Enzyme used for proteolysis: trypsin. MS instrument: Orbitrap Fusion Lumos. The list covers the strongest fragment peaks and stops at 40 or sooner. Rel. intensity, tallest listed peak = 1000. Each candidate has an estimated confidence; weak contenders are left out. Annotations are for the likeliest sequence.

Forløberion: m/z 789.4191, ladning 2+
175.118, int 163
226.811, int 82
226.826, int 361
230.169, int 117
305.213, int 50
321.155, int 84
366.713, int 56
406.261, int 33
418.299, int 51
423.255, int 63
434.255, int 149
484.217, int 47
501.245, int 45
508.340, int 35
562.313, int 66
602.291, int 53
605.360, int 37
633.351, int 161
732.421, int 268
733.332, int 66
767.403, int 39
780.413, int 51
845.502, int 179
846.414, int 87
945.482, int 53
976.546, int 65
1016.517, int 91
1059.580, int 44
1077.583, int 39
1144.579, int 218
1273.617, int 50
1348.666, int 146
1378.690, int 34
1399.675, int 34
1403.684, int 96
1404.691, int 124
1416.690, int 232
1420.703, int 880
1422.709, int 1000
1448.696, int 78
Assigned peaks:
175.118,y1
305.213,whole tag
321.155,y2-NH3
406.261,a1
434.255,b1
484.217,y3-NH3
501.245,y3
562.313,b2
602.291,y4
605.360,a3
633.351,b3
732.421,b4
733.332,y5
780.413,precursor-H2O(2+)
845.502,b5
846.414,y6
945.482,y7
976.546,b6
1016.517,y8
1059.580,b7-H2O
1077.583,b7
1144.579,y9
Possible sequences:
* (tmtpro)-EQAVLMTYYR (very strong, 99%)
PTMs: a TMTpro tag on the N-terminus | Elemental formula: C65[13C]7H113N15[15N]2O20S | Theoretical neutral mass: 1576.8244 Da | Matched intensity: 37% | Backbone bonds with an ion: 8 of 9 | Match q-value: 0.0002 | Neutral mass: 1576.824 Da | Order taken from the database: none